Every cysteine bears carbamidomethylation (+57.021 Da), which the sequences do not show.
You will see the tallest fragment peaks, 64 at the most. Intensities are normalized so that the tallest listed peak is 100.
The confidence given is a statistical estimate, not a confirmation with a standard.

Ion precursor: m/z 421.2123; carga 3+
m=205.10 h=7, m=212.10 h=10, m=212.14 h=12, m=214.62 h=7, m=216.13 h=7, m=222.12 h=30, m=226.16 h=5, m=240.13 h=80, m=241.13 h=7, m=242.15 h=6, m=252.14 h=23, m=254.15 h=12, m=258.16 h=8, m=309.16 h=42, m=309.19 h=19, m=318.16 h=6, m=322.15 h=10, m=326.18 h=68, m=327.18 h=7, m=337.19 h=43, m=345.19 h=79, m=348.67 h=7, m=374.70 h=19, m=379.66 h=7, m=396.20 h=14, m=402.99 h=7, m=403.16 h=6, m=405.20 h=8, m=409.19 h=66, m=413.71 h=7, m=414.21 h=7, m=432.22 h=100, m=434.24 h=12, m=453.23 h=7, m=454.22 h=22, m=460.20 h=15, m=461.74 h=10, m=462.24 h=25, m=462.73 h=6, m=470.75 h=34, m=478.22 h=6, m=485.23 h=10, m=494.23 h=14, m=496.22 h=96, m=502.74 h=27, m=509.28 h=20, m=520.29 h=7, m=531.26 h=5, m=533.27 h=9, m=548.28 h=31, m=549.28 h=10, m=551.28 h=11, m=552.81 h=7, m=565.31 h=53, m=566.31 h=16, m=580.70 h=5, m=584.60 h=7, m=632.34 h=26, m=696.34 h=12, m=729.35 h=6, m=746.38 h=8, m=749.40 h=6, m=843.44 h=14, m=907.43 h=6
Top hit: EKPPNK[Lactyl]SSM[Oxidation]R (0.75)
Precursor neutral mass: 1260.615 Da
Fragment matches:
322.15	y2
409.19	y3
205.10	y3²⁺
496.22	y4
696.34	y5
348.67	y5²⁺
907.43	y7
454.22	y7²⁺
502.74	y8²⁺
470.75	b8²⁺
258.16	y2-CH4SO
345.19	y3-CH4SO
432.22	y4-CH4SO
478.22	y4-H2O
632.34	y5-CH4SO
746.38	y6-CH4SO
843.44	y7-CH4SO
494.23	y8-NH3²⁺
240.13	b2-H2O
337.19	b3-H2O
434.24	b4-H2O
548.28	b5-H2O
374.70	b6-H2O²⁺
461.74	b8-H2O²⁺
309.16	int(PPN)

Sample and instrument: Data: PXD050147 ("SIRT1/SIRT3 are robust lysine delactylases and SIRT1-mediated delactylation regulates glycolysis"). The sample comes from Homo sapiens. Sample details: strain: HepG2; material: cells; health: hepatoblastoma; genotype: SIRT1 knockout; extract: lysine lactylation peptide enrichment (pan anti-Kla). Digestion of the proteins employed trypsin. Fragment spectra were generated by HCD and measured on Q Exactive HF.